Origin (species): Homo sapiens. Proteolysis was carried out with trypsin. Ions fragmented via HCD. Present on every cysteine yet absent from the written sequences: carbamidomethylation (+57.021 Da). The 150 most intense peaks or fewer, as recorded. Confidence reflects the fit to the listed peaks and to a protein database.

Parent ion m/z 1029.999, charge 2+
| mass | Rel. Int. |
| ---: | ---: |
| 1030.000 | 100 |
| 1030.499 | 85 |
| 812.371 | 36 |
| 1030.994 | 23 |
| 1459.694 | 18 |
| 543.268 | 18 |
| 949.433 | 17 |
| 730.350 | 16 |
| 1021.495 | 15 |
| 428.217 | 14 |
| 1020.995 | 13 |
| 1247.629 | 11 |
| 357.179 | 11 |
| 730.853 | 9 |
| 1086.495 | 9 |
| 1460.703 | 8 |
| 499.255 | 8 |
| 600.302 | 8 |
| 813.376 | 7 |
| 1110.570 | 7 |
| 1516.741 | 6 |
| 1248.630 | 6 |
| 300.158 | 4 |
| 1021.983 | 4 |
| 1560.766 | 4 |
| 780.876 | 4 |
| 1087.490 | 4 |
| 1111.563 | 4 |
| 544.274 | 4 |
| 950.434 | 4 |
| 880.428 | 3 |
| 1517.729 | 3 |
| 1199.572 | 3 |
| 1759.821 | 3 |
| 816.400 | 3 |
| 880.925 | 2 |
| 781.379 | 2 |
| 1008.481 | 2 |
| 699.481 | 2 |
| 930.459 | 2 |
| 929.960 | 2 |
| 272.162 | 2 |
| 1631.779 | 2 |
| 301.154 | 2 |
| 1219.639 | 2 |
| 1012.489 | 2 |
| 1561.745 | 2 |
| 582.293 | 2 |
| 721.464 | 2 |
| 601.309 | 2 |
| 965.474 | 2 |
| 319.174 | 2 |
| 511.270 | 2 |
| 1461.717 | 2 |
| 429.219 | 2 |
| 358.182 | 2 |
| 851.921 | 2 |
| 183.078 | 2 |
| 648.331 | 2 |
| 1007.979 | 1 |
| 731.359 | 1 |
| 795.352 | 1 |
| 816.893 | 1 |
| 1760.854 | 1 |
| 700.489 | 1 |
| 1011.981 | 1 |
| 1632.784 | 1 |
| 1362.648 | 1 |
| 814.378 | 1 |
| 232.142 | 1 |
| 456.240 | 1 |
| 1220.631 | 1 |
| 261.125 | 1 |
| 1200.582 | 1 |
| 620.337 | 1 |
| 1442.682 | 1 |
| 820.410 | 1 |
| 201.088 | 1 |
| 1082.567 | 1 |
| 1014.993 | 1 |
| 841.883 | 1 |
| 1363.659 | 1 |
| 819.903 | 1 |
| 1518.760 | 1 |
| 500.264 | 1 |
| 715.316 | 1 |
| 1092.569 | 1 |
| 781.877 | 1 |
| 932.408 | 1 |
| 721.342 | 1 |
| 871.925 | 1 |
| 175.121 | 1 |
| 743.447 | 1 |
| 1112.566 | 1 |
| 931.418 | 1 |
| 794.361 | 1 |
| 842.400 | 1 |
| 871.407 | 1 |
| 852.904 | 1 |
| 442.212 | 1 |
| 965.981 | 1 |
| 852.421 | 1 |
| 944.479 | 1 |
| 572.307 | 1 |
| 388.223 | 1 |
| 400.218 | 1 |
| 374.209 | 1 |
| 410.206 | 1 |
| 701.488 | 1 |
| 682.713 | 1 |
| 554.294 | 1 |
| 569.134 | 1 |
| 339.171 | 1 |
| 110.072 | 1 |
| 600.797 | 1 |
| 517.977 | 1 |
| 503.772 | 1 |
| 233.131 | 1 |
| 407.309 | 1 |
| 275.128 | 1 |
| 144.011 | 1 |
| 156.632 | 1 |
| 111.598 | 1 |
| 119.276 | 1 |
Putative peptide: (ac)-SAVGAATPYLHHPGDSHSGR
Est. probability: 99%
PTMs: acetylation on the N-terminus
Elemental formula: C88H131N29O29
Calculated mass: 2057.9667 Da
Protein: COMM domain-containing protein 5 (COMMD5, Q9GZQ3)
Residues: 2-21
Protein's organism: Homo sapiens
Order taken from the database: G14-D15
Fragment assignments: {"175.121": "y1 +R", "232.142": "y2 +G", "319.174": "y3 +S", "456.240": "y4 +H", "543.268": "y5 +S", "715.316": "y7 +GD", "812.371": "y8 +P", "949.433": "y9 +H", "1086.495": "y10 +H", "1199.572": "y11 +L", "1362.648": "y12 +Y", "1459.694": "y13 +P", "730.350": "y13^2+", "780.876": "y14^2+ +T", "1631.779": "y15 +A", "816.400": "y15^2+", "851.921": "y16^2+ +A", "1759.821": "y17 +G", "880.428": "y17^2+", "929.960": "y18^2+ +V", "965.474": "y19^2+ +A", "201.088": "b2 +(ac)-SA", "300.158": "b3 +V", "357.179": "b4 +G", "428.217": "b5 +A", "499.255": "b6 +A", "600.302": "b7 +T", "1110.570": "b11", "1247.629": "b12 +H", "1516.741": "b15 +PGD", "794.361": "y8-H2O", "795.352": "y8-NH3", "931.418": "y9-H2O", "932.408": "y9-NH3", "1442.682": "y13-NH3", "721.342": "y13-H2O^2+", "871.407": "y17-H2O^2+", "183.078": "b2-H2O", "339.171": "b4-H2O", "410.206": "b5-H2O", "582.293": "b7-H2O", "842.400": "b9-H2O", "1092.569": "b11-H2O", "272.162": "a3", "572.307": "a7", "1082.567": "a11", "1219.639": "a12", "1020.995": "p-H2O^2+", "1030.000": "p^2+", "233.131": "int. PY-CO", "261.125": "int. PY", "275.128": "int. HH", "301.154": "int. GAAT", "374.209": "int. PYL", "511.270": "int. PYLH", "648.331": "int. PYLHH", "110.072": "H immonium", "358.182": "b4 isotope", "429.219": "b5 isotope", "544.274": "y5 isotope", "601.309": "b7 isotope", "730.853": "y13^2+ isotope", "731.359": "y13^2+ 2nd isotope", "781.379": "y14^2+ isotope", "781.877": "y14^2+ 2nd isotope", "813.376": "y8 isotope", "814.378": "y8 2nd isotope", "852.421": "y16^2+ isotope", "880.925": "y17^2+ isotope", "930.459": "y18^2+ isotope", "950.434": "y9 isotope", "965.981": "y19^2+ isotope", "1021.495": "p-H2O^2+ isotope", "1030.499": "p^2+ isotope", "1030.994": "p^2+ 2nd isotope", "1087.490": "y10 isotope", "1111.563": "b11 isotope", "1112.566": "b11 2nd isotope", "1200.582": "y11 isotope", "1248.630": "b12 isotope", "1363.659": "y12 isotope", "1460.703": "y13 isotope", "1461.717": "y13 2nd isotope", "1632.784": "y15 isotope"}